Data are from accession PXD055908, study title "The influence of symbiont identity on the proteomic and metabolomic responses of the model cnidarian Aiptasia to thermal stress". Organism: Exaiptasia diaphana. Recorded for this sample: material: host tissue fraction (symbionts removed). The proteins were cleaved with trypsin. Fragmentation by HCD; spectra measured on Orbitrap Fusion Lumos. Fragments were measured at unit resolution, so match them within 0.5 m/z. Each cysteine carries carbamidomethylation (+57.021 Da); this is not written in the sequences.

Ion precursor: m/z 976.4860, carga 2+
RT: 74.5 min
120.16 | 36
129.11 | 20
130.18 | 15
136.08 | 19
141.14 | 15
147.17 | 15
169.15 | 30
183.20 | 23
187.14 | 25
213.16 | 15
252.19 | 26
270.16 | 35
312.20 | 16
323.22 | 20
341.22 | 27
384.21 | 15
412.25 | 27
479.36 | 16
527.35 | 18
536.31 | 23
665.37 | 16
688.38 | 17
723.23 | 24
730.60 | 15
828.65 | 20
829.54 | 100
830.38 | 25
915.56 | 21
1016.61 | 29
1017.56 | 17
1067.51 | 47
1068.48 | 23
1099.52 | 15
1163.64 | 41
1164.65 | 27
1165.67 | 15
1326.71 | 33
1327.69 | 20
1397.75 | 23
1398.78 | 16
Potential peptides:
- DVPATAAYFTSYEYLLK, probability 99%
Theoretical neutral mass: 1950.9615 Da | Precursor mass error: -2.1 ppm | Backbone bonds with an ion: 10 of 16 | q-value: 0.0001
Fragment matches:
120.16	F immonium
129.11	y1-H2O+
136.08	Y immonium
147.17	y1+
187.14	a2+
312.20	b3+
527.35	a6+
536.31	y4+
665.37	y5+
828.65	y6+
915.56	y7+
1016.61	y8+
1017.56	y8+ iso1
1163.64	y9+
1164.65	y9+ iso1
1326.71	y10+
1327.69	y10+ iso1
1397.75	y11+
1398.78	y11+ iso1